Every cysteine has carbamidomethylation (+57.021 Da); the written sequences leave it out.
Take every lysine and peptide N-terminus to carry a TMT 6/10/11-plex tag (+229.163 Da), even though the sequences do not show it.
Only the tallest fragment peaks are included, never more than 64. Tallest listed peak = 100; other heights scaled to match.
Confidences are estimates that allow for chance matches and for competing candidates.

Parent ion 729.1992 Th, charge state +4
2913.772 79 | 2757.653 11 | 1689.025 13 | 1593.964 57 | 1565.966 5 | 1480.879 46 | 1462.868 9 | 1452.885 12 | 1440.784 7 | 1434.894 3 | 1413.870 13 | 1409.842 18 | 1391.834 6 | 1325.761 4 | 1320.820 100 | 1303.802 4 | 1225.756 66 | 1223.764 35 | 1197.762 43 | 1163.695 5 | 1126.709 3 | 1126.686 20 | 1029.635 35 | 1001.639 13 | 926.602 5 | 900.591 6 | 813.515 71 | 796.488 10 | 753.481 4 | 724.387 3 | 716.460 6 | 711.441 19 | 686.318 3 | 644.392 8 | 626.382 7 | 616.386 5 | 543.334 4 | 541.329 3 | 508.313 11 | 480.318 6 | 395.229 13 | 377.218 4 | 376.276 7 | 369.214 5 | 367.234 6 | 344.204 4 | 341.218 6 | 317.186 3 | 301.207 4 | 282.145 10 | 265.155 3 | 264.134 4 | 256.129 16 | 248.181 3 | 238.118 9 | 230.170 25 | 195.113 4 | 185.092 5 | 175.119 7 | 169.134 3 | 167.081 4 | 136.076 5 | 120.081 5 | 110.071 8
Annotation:
- 175.119: y1
- 716.460: y4
- 813.515: y5
- 926.602: y6
- 1126.709: y8
- 1223.764: y9
- 1320.820: y10
- 796.488: y13++
- 1689.025: y14
- 301.207: b1
- 543.334: b3
- 900.591: b4
- 1029.635: b5
- 1126.686: b6
- 1225.756: b7
- 1409.842: b9
- 1480.879: b10
- 1593.964: b11
- 1303.802: y10-NH3
- 1391.834: b9-H2O
- 1462.868: b10-H2O
- 1001.639: a5
- 1197.762: a7
- 1452.885: a10
- 1565.966: a11
- 2913.772: p
- 167.081: int. PS-H2O
- 185.092: int. PS
- 195.113: int. PP
- 238.118: int. PSA-H2O
- 256.129: int. PSA
- 264.134: int. PPS-H2O
- 282.145: int. PPS
- 369.214: int. PSAL
- 395.229: int. LPPS
- 508.313: int. PPSLI
- 230.170: tag ion
Proposed peptides:
1. ALEKEPVPSALPPSLIPPSKR	very high
Monoisotopic mass: 2912.7671 Da | Matched intensity: 83% | Backbone bonds with an ion: 16 of 20 | Protein: Epidermal growth factor receptor substrate 15-like 1 (EPS15L1, Q9UBC2) | Taxon: Homo sapiens | Order not fixed by the main ion series: L2-E3, S14-L15, P18-K20

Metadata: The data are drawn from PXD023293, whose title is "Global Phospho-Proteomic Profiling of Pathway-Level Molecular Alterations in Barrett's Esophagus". Species sampled: Homo sapiens. Conditions of this sample: material: esophageal biopsy; multiplexed: Barrett's esophagus, paired adjacent normal and non-Barrett's control biopsies. Proteolysis: trypsin. Recorded on Q Exactive HF-X. Where isotope peaks gave a fragment's charge, it was converted to its singly charged m/z.